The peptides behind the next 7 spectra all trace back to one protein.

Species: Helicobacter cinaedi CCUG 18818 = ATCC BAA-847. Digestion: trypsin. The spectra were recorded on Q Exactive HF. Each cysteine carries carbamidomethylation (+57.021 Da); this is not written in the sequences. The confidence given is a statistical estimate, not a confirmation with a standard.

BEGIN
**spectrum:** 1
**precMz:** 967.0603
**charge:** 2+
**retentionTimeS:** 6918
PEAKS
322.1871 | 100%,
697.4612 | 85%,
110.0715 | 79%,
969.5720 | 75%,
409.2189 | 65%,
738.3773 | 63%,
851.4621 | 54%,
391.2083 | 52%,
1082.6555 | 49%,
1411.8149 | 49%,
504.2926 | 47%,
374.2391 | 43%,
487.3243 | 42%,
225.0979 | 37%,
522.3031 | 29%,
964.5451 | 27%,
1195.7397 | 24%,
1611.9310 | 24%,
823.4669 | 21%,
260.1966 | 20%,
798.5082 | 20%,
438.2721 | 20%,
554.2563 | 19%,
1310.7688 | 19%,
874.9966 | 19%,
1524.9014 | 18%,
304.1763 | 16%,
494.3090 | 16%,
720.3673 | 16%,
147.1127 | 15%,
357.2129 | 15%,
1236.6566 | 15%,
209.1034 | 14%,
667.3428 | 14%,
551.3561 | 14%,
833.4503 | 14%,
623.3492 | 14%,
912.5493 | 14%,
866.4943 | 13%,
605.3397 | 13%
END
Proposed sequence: IAHSITDIIGNTPILNLK
Estimated confidence: secure
Ions assigned: immonium H 110.0715, y_1 147.1127, int(AH) 209.1034, int(HS) 225.0979, y_2 260.1966, b_3-H2O 304.1763, b_3 322.1871, y_3-NH3 357.2129, y_3 374.2391, b_4-H2O 391.2083, b_4 409.2189, int(PILN) 438.2721, y_4 487.3243, a_5 494.3090, b_5-H2O 504.2926, b_5 522.3031, int(PILNL) 551.3561, b_6-H2O 605.3397, b_6 623.3492, y_6 697.4612, b_7-H2O 720.3673, b_7 738.3773, y_7 798.5082, a_8 823.4669, b_8-H2O 833.4503, b_8 851.4621, y_16^2 874.9966, y_8 912.5493, b_9 964.5451, y_9 969.5720, y_10 1082.6555, y_11 1195.7397, b_12 1236.6566, y_12 1310.7688, y_13 1411.8149, y_14 1524.9014, y_15 1611.9310

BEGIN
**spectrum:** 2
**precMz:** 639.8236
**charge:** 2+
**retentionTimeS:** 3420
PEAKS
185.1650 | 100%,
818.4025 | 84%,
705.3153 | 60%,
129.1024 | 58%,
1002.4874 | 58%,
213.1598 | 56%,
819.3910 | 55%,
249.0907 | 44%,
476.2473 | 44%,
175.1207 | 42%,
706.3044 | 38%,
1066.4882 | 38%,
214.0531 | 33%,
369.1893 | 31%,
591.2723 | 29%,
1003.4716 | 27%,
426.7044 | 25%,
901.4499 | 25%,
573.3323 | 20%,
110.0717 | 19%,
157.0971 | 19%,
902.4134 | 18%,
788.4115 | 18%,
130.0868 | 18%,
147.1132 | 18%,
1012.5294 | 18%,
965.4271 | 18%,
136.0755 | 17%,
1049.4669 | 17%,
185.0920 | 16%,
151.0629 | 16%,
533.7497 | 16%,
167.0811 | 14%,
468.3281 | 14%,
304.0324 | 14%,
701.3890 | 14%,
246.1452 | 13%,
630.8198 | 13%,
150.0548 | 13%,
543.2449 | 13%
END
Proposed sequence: VLTM[+15.9949]LNDTAER
Estimated confidence: secure
Ions assigned: y_1 175.1207, a_2 185.1650, b_2 213.1598, int(TM[+15.9949]) 249.0907, y_4 476.2473, y_9^2 533.7497, y_5 591.2723, precursor-H2O^2 630.8198, y_6 705.3153, y_7 818.4025, y_8 965.4271, y_9-CH4SO 1002.4874, y_9-NH3 1049.4669, y_9 1066.4882

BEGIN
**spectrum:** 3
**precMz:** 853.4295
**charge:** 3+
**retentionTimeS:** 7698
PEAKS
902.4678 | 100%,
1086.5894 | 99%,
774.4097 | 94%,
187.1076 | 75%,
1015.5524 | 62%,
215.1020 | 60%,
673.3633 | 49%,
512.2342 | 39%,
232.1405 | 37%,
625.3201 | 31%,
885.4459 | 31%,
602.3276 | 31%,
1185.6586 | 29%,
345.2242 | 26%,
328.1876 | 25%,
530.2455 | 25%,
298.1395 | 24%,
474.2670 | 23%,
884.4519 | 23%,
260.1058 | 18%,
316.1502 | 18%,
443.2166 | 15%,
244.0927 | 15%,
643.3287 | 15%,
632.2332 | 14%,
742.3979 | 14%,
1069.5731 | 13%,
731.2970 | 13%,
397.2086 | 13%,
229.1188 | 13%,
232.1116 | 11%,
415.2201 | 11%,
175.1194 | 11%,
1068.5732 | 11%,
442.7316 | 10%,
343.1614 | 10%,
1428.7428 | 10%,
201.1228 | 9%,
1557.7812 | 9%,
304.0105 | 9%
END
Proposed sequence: DVIDSIVCVENEVAIQTAQELGR
Estimated confidence: secure
Ions assigned: y_1 175.1194, a_2 187.1076, int(SI) 201.1228, b_2 215.1020, int(ID) 229.1188, int(VC-CO) 232.1116, y_2 232.1405, int(EN) 244.0927, int(VC) 260.1058, int(IDS-H2O) 298.1395, int(IDS) 316.1502, b_3 328.1876, int(VEN) 343.1614, y_3 345.2242, a_4 415.2201, y_8-H2O^2 442.7316, b_4 443.2166, y_4 474.2670, b_5-H2O 512.2342, b_5 530.2455, y_5 602.3276, b_6-H2O 625.3201, b_6 643.3287, y_6 673.3633, b_7 742.3979, y_7 774.4097, y_8-H2O 884.4519, y_8-NH3 885.4459, y_8 902.4678, y_9 1015.5524, y_10-H2O 1068.5732, y_10-NH3 1069.5731, y_10 1086.5894, y_11 1185.6586, y_13 1428.7428, y_14 1557.7812

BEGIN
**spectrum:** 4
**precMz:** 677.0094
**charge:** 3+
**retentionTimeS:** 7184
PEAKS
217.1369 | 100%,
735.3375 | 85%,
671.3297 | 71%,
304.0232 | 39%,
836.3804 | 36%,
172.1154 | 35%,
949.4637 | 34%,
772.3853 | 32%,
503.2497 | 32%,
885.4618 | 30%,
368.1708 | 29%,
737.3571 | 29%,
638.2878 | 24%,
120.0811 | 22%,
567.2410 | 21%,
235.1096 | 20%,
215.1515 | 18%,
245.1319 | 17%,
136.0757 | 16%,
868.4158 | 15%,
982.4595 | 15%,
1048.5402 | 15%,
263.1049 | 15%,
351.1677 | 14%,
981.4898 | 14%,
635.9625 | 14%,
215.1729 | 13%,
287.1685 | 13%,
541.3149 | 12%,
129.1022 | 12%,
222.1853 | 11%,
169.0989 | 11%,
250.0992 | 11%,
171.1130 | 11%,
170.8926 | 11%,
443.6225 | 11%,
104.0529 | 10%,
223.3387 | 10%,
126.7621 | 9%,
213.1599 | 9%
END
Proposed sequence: MISFFGANLVLTPASEGM[+15.9949]K
Estimated confidence: secure
Ions assigned: immonium M 104.0529, immonium F 120.0811, y_1-H2O 129.1022, int(PA) 169.0989, int(LV) 213.1599, a_2 217.1369, int(SF) 235.1096, b_2 245.1319, y_3 351.1677, y_7^2 368.1708, y_5-CH4SO 503.2497, y_5 567.2410, y_6 638.2878, precursor-NH3^3 671.3297, y_7 735.3375, y_8-CH4SO 772.3853, y_8 836.3804, b_8 868.4158, y_9-CH4SO 885.4618, y_9 949.4637, b_9 981.4898, y_10 1048.5402

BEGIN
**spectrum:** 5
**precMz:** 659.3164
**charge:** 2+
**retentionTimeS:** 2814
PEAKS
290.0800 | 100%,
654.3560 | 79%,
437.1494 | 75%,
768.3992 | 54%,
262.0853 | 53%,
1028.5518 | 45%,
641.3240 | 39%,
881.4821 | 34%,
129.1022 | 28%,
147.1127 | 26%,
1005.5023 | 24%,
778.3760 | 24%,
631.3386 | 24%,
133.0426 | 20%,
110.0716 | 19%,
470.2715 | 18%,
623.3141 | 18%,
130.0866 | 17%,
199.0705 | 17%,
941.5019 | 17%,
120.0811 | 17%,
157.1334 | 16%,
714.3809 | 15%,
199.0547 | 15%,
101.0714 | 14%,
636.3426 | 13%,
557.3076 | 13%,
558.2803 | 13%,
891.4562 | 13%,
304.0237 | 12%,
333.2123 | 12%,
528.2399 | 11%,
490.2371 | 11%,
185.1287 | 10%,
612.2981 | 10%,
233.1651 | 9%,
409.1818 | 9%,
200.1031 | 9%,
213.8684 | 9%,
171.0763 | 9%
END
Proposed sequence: CEFLNPSHSVK
Estimated confidence: secure
Ions assigned: immonium H 110.0716, immonium F 120.0811, y_1-H2O 129.1022, y_1-NH3 130.0866, a_1 133.0426, y_1 147.1127, a_2 262.0853, b_2 290.0800, y_3 333.2123, int(PSHS) 409.1818, b_3 437.1494, y_4 470.2715, y_5 557.3076, y_6-H2O 636.3426, y_6 654.3560, y_7 768.3992, y_8 881.4821, y_9 1028.5518
Looks chimeric with: IAQNLM[+15.9949]QENLK, 2+, precursor 659.35. Ions: b_2 185.1287, y_5 631.3386, y_6 778.3760, y_7 891.4562, y_8 1005.5023

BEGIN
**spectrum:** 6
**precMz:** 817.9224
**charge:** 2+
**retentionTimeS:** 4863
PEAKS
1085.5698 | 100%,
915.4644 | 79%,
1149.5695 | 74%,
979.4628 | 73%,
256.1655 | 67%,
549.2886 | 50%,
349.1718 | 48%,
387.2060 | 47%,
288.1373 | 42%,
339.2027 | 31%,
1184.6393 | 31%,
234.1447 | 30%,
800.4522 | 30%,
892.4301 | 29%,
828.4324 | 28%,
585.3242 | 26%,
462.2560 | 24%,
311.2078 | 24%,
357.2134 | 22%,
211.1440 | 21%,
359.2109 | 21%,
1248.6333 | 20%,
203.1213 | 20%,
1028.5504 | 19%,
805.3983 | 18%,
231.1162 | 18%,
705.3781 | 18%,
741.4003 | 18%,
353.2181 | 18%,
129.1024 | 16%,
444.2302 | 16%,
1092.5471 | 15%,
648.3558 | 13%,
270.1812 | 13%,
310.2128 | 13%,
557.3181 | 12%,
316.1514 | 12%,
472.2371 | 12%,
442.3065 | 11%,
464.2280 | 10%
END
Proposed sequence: VGVMVGISSGANVAM[+15.9949]AR
Estimated confidence: secure
Ions assigned: a_2 129.1024, b_3 256.1655, int(VGI) 270.1812, int(GVM) 288.1373, int(VGIS) 357.2134, a_4 359.2109, b_4 387.2060, y_4 464.2280, y_8-CH4SO 741.4003, y_8 805.3983, y_9-CH4SO 828.4324, y_9 892.4301, y_10-CH4SO 915.4644, y_10 979.4628, y_11-CH4SO 1028.5504, y_12-CH4SO 1085.5698, y_11 1092.5471, y_12 1149.5695, y_13-CH4SO 1184.6393, y_13 1248.6333

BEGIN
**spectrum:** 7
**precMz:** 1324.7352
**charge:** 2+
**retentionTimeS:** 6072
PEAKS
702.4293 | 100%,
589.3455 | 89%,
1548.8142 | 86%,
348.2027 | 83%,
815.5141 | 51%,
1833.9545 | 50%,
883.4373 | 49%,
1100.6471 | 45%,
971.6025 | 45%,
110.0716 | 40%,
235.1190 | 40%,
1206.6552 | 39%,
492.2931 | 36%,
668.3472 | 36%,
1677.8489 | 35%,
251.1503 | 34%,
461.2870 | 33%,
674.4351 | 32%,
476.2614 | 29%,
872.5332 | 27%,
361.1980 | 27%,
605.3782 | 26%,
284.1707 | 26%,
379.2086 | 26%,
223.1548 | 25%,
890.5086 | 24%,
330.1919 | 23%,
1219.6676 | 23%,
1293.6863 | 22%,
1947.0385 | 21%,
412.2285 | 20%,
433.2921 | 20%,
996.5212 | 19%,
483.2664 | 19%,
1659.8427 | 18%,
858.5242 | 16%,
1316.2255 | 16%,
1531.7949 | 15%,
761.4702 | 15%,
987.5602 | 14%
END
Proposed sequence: IPHIQIIGVEPSASPLLSQGQAGAHK
Estimated confidence: secure
Ions assigned: immonium H 110.0716, int(HI-CO) 223.1548, int(PH) 235.1190, int(HI) 251.1503, y_2 284.1707, b_3-H2O 330.1919, b_3 348.2027, int(HIQ) 379.2086, y_4 412.2285, a_4 433.2921, b_4 461.2870, int(PHIQ) 476.2614, y_5 483.2664, int(HIQI) 492.2931, b_5 589.3455, y_7 668.3472, a_6 674.4351, b_6 702.4293, b_7 815.5141, b_8 872.5332, y_9 883.4373, b_9 971.6025, y_10 996.5212, b_10 1100.6471, y_12 1206.6552, y_24^2 1219.6676, y_13 1293.6863, precursor-NH3^2 1316.2255, y_16-NH3 1531.7949, y_16 1548.8142, y_17-H2O 1659.8427, y_17 1677.8489, y_19 1833.9545, y_20 1947.0385

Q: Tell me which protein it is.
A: Cysteine synthase (cysK_2, A0AAI8QFI1).

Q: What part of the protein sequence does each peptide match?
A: IAHSITDIIGNTPILNLK (3-20), CEFLNPSHSVK (30-40), MISFFGANLVLTPASEGMK (101-119), IPHIQIIGVEPSASPLLSQGQAGAHK (190-215), DVIDSIVCVENEVAIQTAQELGR (231-253), VGVMVGISSGANVAMAR (254-270), VLTMLNDTAER (281-291).

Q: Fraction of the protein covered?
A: The coverage comes to 125 of 301 residues, or 42%.